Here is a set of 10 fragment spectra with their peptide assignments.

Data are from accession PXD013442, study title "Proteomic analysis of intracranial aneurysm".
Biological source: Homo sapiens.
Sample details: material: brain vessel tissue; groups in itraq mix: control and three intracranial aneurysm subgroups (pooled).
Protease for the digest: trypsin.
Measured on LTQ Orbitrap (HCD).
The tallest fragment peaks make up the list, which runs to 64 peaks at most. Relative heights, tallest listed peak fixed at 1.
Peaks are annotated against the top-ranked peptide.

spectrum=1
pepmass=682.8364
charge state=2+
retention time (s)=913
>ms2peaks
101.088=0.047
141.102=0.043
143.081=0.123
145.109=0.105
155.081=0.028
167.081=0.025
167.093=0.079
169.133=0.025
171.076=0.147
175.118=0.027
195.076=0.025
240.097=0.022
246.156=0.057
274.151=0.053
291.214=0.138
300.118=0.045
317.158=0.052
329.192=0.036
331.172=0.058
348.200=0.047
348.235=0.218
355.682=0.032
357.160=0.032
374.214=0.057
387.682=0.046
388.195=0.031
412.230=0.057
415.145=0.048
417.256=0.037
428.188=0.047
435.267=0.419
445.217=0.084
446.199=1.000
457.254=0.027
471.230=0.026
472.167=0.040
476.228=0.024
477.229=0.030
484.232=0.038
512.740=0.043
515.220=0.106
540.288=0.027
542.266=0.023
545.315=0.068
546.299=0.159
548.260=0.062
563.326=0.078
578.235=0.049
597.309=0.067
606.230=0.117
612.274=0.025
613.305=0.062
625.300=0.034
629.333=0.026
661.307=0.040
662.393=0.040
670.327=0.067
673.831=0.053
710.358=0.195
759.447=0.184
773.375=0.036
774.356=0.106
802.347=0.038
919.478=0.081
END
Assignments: y1 +K(+144.10) = 291.214, y2 +G = 348.235, y3 +S = 435.267, y4 +Q = 563.326, y5 +V = 662.393, y6 +P = 759.447, y7 +C(+57.02) = 919.478, b1 +(+144.10)-E = 274.151, b2 +G = 331.172, b3 +D = 446.199, b4 +C(+57.02) = 606.230, b6 +PV = 802.347, y3-H2O = 417.256, y4-H2O = 545.315, y4-NH3 = 546.299, b3-H2O = 428.188, a1 = 246.156, a4 = 578.235, a6 = 774.356, prec-H2O 2+ = 673.831, internal C(+57.02)PV = 357.160, intact tag = 145.109
Candidates, best first: {"(+144.10)-EGDC(+57.02)PVQSGK(+144.10)": 0.99}
Calculated monoisotopic mass: 1363.6645 Da; Species: Homo sapiens; Neutral mass: 1363.658 Da; Residues whose order the peaks leave open: none

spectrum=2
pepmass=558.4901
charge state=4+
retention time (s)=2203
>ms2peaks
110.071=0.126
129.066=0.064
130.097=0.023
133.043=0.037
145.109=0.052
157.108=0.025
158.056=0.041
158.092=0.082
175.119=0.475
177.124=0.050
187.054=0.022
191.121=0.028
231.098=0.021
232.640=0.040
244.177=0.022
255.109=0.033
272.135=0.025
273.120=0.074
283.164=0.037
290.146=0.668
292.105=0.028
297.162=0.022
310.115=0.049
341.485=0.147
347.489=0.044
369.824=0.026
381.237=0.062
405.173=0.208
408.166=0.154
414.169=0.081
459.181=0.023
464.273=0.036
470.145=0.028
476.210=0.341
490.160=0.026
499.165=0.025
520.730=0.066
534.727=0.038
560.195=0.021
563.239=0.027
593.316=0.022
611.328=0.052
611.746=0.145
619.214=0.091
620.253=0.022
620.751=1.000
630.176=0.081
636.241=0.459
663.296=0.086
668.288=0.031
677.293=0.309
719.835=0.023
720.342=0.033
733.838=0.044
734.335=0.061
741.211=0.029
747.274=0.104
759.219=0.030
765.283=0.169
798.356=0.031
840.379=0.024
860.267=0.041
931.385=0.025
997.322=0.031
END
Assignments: y1 +R = 175.119, y2 +D = 290.146, y3 +D = 405.173, y4 +A = 476.210, y5 +C(+57.02) = 636.241, y6 +E = 765.283, b1 +(+144.10)-V = 244.177, b2 +H = 381.237, b2 2+ = 191.121, b4 +TE = 611.328, b6 +C(+57.02)C(+57.02) = 931.385, b7 2+ +H = 534.727, b8 2+ +G = 563.239, b9 2+ +D = 620.751, b9 3+ = 414.169, b10 2+ +L = 677.293, b11 2+ +L = 733.838, b12 2+ +E = 798.356, y1-H2O = 157.108, y1-NH3 = 158.092, y2-H2O = 272.135, y2-NH3 = 273.120, y4-NH3 = 459.181, y5-NH3 = 619.214, y6-H2O = 747.274, b3-H2O = 464.273, b3-H2O 2+ = 232.640, b4-H2O = 593.316, b4-H2O 2+ = 297.162, b9-H2O 2+ = 611.746, b10-H2O 2+ = 668.288, internal TE = 231.098, internal HGD = 310.115, internal C(+57.02)HGD = 470.145, imm(H) = 110.071, imm(C(cam)) = 133.043, intact tag = 145.109, b11 2+ iso1 = 734.335
Candidates, best first: {"(+144.10)-VHTEC(+57.02)C(+57.02)HGDLLEC(+57.02)ADDR": 0.99}
Calculated monoisotopic mass: 2229.9323 Da; Species: Homo sapiens; Neutral mass: 2229.931 Da; Residues whose order the peaks leave open: T3-E4

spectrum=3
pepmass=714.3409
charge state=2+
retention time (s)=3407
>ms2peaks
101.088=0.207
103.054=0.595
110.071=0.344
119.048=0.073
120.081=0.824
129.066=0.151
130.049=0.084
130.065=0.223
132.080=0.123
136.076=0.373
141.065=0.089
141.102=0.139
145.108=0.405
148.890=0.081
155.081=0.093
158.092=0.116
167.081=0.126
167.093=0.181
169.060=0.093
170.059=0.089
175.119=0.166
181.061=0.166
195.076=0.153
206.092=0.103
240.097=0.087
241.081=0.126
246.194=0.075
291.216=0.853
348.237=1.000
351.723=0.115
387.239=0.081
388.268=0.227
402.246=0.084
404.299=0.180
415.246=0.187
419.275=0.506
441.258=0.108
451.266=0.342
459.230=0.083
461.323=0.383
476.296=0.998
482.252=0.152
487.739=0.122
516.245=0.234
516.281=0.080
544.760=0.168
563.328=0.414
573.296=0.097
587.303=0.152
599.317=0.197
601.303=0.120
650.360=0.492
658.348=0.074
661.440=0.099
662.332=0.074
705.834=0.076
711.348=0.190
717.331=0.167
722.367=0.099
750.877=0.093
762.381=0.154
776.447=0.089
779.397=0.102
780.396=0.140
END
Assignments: y1 +R = 175.119, y3 +LY = 451.266, y5 +ME = 711.348, b4 = 717.331, y1-NH3 = 158.092, prec-NH3 2+ = 705.834, imm(Y) = 136.076, intact tag = 145.108
Candidates, best first: {"(+144.10)-WQEEMELYR": 0.90}
Calculated monoisotopic mass: 1426.6673 Da; Species: Homo sapiens; Neutral mass: 1426.667 Da; Residues whose order the peaks leave open: W1-E4, M5-E6, L7-Y8

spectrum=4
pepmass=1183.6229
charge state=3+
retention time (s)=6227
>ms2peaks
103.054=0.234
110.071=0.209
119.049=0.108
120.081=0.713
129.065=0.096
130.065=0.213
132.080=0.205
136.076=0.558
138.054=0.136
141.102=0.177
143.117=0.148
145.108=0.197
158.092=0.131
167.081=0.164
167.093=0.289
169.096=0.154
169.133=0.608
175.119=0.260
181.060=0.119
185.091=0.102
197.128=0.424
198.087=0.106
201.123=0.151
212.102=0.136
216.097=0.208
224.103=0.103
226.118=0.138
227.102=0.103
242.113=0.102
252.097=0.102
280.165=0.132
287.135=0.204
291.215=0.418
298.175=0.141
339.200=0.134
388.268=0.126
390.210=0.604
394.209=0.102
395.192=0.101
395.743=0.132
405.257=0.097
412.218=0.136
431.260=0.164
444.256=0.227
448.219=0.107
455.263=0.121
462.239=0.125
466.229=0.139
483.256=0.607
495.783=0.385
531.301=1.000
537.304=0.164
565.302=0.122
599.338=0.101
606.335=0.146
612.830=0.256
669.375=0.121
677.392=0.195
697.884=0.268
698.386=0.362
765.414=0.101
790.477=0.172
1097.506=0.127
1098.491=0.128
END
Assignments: y1 +R = 175.119, y3 +SQ = 390.210, y9 = 1097.506, b3 +(+144.10)-MK(+144.10)E = 677.392, b3 2+ = 339.200, b4 +I = 790.477, b4 2+ = 395.743, b5 2+ +A = 431.260, b6 2+ +E = 495.783, b7 2+ +A = 531.301, b8 2+ +Y = 612.830, b9 2+ +L = 669.375, b10 2+ +G = 697.884, y1-NH3 = 158.092, internal PVT-H2O = 280.165, internal TNA = 287.135, internal PVT = 298.175, internal PVTN = 412.218, internal PVTNA = 483.256, imm(F) = 120.081, imm(Y) = 136.076, b10 2+ iso1 = 698.386
Candidates, best first: {"(+144.10)-MK(+144.10)EIAEAYLGYPVTNAVITVPAYFNDSQR": 0.90}
Calculated monoisotopic mass: 3547.8265 Da; Species: Homo sapiens; Neutral mass: 3547.847 Da; Residues whose order the peaks leave open: M1-E3, Y11-V20, P21-D26, S27-Q28

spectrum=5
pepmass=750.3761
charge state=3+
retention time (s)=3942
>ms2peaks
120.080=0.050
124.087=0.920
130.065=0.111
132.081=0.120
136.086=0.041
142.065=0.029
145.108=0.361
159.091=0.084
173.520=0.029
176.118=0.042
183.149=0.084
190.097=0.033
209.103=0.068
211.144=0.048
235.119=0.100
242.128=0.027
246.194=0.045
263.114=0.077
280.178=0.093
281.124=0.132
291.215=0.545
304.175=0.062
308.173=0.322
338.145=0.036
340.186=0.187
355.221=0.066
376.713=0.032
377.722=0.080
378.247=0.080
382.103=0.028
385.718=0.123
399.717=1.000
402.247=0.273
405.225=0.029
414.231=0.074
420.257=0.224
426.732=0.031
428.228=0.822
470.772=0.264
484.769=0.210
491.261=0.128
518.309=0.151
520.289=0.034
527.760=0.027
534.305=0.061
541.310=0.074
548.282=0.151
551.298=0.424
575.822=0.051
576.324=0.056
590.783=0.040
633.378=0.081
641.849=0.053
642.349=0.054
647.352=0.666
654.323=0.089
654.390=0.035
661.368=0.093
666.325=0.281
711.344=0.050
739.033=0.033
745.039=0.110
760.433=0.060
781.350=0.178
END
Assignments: y1 +K(+144.10) = 291.215, y2 +E = 420.257, y3 +M = 551.298, y4 +D = 666.325, y5 +D = 781.350, b1 +(+144.10)-Y = 308.173, b2 +P = 405.225, b3 +I = 518.309, b4 +E = 647.352, b8 2+ = 534.305, b10 2+ +TN = 641.849, y2-H2O = 402.247, b9-H2O 2+ = 575.822, a1 = 280.178, internal PIE = 340.186, imm(W) = 159.091, intact tag = 145.108, b9-H2O 2+ iso1 = 576.324, b10 2+ iso1 = 642.349
Candidates, best first: {"(+144.10)-YPIEHGIITNWDDMEK(+144.10)": 0.99}
Calculated monoisotopic mass: 2248.1078 Da; Neutral mass: 2248.106 Da; Residues whose order the peaks leave open: H5-I8, T9-N10

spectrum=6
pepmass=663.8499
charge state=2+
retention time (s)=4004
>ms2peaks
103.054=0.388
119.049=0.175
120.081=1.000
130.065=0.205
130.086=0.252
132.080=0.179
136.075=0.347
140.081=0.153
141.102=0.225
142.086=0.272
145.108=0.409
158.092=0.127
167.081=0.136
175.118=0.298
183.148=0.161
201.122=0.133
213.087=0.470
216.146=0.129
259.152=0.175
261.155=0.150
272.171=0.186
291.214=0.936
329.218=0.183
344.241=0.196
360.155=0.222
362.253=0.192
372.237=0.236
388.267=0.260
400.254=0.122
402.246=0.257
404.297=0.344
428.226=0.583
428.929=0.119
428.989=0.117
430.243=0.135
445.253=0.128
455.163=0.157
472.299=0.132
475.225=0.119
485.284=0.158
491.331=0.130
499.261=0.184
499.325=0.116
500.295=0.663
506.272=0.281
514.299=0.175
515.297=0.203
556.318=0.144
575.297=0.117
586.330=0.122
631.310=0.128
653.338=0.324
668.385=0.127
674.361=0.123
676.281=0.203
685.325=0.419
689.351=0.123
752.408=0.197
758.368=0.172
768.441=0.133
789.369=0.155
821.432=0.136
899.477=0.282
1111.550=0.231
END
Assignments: y1 +R = 175.118, y2 +P = 272.171, y4 +YA = 506.272, y5 +F = 653.338, y6 +V = 752.408, y7 +F = 899.477, y9 +PD = 1111.550, b1 +(+144.10)-A = 216.146, b3 +PD = 428.226, b4 +F = 575.297, b5 +V = 674.361, b6 +F = 821.432, y1-NH3 = 158.092, internal PDF = 360.155, imm(F) = 120.081, imm(Y) = 136.075, intact tag = 145.108
Candidates, best first: {"(+144.10)-APDFVFYAPR": 0.99}
Calculated monoisotopic mass: 1325.6890 Da; Neutral mass: 1325.685 Da; Residues whose order the peaks leave open: P2-D3, Y7-A8

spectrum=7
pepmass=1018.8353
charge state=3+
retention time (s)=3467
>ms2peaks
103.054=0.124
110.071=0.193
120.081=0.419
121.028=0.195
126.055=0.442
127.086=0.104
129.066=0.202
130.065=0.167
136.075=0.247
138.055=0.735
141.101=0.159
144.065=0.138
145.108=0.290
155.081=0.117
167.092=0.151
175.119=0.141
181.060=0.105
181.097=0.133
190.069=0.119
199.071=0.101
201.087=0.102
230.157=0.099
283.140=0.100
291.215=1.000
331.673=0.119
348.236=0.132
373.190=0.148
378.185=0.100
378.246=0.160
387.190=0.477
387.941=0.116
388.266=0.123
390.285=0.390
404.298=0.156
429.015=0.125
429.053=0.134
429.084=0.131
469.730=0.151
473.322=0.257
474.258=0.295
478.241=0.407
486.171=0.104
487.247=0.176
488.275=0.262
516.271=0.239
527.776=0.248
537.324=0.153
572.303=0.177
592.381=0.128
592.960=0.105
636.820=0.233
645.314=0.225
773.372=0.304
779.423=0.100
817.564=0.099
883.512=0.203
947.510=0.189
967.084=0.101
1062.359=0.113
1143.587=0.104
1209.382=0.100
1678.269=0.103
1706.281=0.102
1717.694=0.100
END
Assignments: y1 +K(+144.10) = 291.215, y2 +V = 390.285, y3 +M(+15.99) = 537.324, y5 +NQ = 779.423, y7 +PA = 947.510, y7 2+ = 474.258, b3 +(+144.10)-AYH = 516.271, b4 +E = 645.314, b5 +Q = 773.372, b5 2+ = 387.190, b7 2+ +LS = 487.247, b9 +VA = 1143.587, b9 2+ = 572.303, b10 2+ +E = 636.820, y3-CH4SO = 473.322, y7-CH4SO = 883.512, b5-H2O 2+ = 378.185, b7-H2O 2+ = 478.241, b8-H2O 2+ = 527.776, a3 = 488.275, internal AE = 201.087, internal PAN = 283.140, imm(H) = 110.071, imm(F) = 120.081, imm(Y) = 136.075, intact tag = 145.108
Candidates, best first: {"(+144.10)-AYHEQLSVAEITNAC(+57.02)FEPANQM(+15.99)VK(+144.10)": 0.90}
Calculated monoisotopic mass: 3053.4830 Da; Neutral mass: 3053.484 Da; Residues whose order the peaks leave open: A1-H3, L6-S7, V8-A9, I11-E17, P18-A19, N20-Q21

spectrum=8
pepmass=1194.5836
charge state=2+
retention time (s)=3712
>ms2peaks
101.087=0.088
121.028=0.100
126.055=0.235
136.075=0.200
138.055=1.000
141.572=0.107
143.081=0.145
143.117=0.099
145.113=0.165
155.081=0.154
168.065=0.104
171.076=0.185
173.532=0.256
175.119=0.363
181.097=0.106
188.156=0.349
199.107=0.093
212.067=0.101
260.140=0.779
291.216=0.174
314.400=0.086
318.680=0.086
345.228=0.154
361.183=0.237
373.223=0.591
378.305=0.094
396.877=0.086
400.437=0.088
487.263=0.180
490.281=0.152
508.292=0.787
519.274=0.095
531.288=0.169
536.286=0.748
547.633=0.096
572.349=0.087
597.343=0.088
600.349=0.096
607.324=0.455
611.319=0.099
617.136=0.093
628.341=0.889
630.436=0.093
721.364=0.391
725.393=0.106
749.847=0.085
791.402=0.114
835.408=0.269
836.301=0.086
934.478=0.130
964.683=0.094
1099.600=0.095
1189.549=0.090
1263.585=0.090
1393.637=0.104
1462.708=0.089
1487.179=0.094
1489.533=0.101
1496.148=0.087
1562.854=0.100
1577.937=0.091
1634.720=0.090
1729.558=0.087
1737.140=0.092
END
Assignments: y1 +R = 175.119, y3 +AD = 361.183, y5 +GI = 531.288, y6 +P = 628.341, y7 +Y = 791.402, b1 +(+144.10)-D = 260.140, b2 +L = 373.223, b3 +Y = 536.286, b4 +A = 607.324, b5 +N = 721.364, b6 +N = 835.408, b7 +V = 934.478, y6-NH3 = 611.319, a2 = 345.228, a3 = 508.292, internal PG = 155.081, imm(Y) = 136.075
Candidates, best first: {"(+144.10)-DLYANNVLSGGTTM(+15.99)YPGIADR": 0.99}
Calculated monoisotopic mass: 2387.1549 Da; Neutral mass: 2387.153 Da; Residues whose order the peaks leave open: L8-M14, G17-I18, A19-D20

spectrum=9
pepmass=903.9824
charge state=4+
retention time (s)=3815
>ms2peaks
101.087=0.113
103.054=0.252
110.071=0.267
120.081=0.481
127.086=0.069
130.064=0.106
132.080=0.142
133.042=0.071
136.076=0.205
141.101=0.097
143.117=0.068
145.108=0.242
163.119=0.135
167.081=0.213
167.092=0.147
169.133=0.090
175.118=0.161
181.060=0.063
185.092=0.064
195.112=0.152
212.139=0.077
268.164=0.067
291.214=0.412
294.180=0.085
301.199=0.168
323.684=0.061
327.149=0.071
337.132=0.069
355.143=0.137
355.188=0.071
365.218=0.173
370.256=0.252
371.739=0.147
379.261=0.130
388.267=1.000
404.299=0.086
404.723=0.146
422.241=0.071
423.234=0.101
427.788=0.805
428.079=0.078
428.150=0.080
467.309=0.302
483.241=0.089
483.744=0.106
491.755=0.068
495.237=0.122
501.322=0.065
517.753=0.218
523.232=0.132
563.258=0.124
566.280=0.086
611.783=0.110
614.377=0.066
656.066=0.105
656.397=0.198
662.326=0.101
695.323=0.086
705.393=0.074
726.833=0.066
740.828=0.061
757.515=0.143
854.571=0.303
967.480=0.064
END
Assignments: y1 +K(+144.10) = 291.214, y2 +P = 388.267, y4 +PK(+144.10) = 757.515, y4 2+ = 379.261, y5 +P = 854.571, y5 2+ = 427.788, y6 2+ +F = 501.322, y16 3+ = 656.066, b5 2+ = 483.241, b6 2+ +C(+57.02) = 563.258, b7 2+ +P = 611.783, y2-H2O = 370.256, internal PVA = 268.164, internal PPV = 294.180, internal C(+57.02)PP = 355.143, internal APPV = 365.218, internal PPVAG = 422.241, internal PPK(+144.10) = 467.309, internal PPC(+57.02)PA = 523.232, internal FPPK(+144.10) = 614.377, imm(F) = 120.081, imm(C(cam)) = 133.042, intact tag = 145.108, b5 2+ iso1 = 483.744, y16 3+ iso1 = 656.397
Candidates, best first: {"(+144.10)-K(+144.10)C(+57.02)C(+57.02)VEC(+57.02)PPC(+57.02)PAPPVAGPSVFLFPPK(+144.10)PK(+144.10)": 0.90}
Calculated monoisotopic mass: 3611.8976 Da; Species: Homo sapiens; Neutral mass: 3611.900 Da; Residues whose order the peaks leave open: K1-E5, P8-A11, P12-L21, P24-K25

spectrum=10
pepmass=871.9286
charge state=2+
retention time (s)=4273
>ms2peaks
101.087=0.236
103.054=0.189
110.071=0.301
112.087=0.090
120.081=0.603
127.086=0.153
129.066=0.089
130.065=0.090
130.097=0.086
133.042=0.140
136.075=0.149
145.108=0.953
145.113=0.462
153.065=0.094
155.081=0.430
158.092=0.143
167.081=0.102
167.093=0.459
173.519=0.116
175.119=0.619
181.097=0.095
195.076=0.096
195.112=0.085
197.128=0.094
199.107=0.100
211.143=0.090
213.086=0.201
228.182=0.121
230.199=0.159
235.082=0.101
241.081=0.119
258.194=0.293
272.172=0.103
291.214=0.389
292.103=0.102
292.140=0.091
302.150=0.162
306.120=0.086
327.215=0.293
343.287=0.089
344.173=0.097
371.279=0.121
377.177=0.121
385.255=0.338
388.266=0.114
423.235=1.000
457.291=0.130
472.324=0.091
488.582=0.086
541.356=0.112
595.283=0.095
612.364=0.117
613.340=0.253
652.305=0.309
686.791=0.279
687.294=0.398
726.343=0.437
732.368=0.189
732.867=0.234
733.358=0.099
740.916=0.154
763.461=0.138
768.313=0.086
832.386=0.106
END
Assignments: y1 +R = 175.119, y3 +FT = 423.235, y5 +GD = 595.283, y6 +G = 652.305, y12 2+ = 686.791, b1 +(+144.10)-I = 258.194, b2 +I = 371.279, y1-NH3 = 158.092, a1 = 230.199, a2 = 343.287, internal PGF = 302.150, imm(R-NH3) = 112.087, imm(F) = 120.081, imm(C(cam)) = 133.042, intact tag = 145.108, y12 2+ iso1 = 687.294
Candidates, best first: {"(+144.10)-IIPGFMC(+57.02)QGGDFTR": 0.90}
Calculated monoisotopic mass: 1741.8402 Da; Neutral mass: 1741.843 Da; Residues whose order the peaks leave open: P3-Q8, G10-D11, F12-T13